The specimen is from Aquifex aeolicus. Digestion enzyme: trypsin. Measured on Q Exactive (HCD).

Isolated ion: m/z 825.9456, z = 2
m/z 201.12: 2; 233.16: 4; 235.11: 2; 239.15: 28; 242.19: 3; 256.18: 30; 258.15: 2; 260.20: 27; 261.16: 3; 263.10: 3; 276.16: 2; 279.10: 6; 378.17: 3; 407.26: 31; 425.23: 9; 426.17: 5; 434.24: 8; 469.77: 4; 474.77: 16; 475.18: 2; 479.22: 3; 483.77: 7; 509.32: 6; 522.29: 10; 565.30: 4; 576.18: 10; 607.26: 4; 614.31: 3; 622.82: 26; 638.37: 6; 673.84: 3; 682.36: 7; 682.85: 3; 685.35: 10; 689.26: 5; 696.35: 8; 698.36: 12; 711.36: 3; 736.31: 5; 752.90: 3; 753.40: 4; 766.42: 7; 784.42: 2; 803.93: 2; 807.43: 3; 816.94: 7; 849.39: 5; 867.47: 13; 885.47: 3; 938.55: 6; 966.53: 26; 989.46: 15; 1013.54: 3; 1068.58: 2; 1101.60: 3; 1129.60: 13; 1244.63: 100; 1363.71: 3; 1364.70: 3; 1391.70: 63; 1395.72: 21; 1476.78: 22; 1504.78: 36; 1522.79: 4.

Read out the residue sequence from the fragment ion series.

Neutral mass 1649.877 Da (precursor m/z 825.9456, 2+).

Take water plus a proton (19.018) as the start and read the y series from the C-terminus:
y2 260.20: +241.18 = possibly K + L/I
y3 407.26: +147.06 = F
y4 522.29: +115.03 = D
y5 685.35: +163.06 = Y
y6 784.42: +99.07 = V
y7 885.47: +101.05 = T
y8 1013.54: +128.07 = Q
y ion 1395.72: +382.18 = unidentified residues
From the last y ion to the intact peptide (MH+): 255.16 = possibly R + V

b ladder as read from the N-terminus, with a proton (1.007) as the base:
b2 256.18: +255.17 = possibly R + V
b ion 509.32: +253.14 = possibly P + R
b ion 638.37: +129.05 = E
b ion 766.42: +128.05 = Q
b ion 867.47: +101.05 = T
b ion 966.53: +99.06 = V
b ion 1129.60: +163.07 = Y
b ion 1244.63: +115.03 = D
b ion 1391.70: +147.07 = F
b ion 1504.78: +113.08 = L/I
Whole peptide (MH+, less water) minus the last b ion: 128.09 = K

From these steps alone: [255.17 Da][253.14 Da]EQTVYDFLK. L is written for L/I.

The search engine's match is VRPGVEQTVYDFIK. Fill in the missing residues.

255.17 = VR (calculated 255.170)
253.14 = PGV (calculated 253.143)
Its calculated mass is 1649.878 Da, and the precursor gives 1649.877.

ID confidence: almost certain
Assignments: 1244.63: b11, 1391.70: b12, 1504.78: b13, 407.26: y3, 256.18: b2, 239.15: b2-NH3, 260.20: y2, 622.82: b11^2, 966.53: b9, 1476.78: a13, 1395.72: y12, 474.77: b9-H2O^2, 867.47: b8, 1129.60: b10, 698.36: y12^2, 522.29: y4, 685.35: y5, 425.23: b8-H2O^2, 434.24: b8^2, 696.35: b12^2, 766.42: b7, 483.77: b9^2, 816.94: precursor-H2O^2, 638.37: b6, 279.10: int YD, 509.32: b5, 426.17: int YDF, 233.16: int FI-CO, 565.30: b10^2, 753.40: b13^2+i, 479.22: int TVYD, 1101.60: a10, 885.47: y7, 1013.54: y8, 378.17: int VYD, 242.19: y2-H2O, 752.90: b13^2, 261.16: int FI, 263.10: int DF, 201.12: int TV, 784.42: y6, 235.11: int DF-CO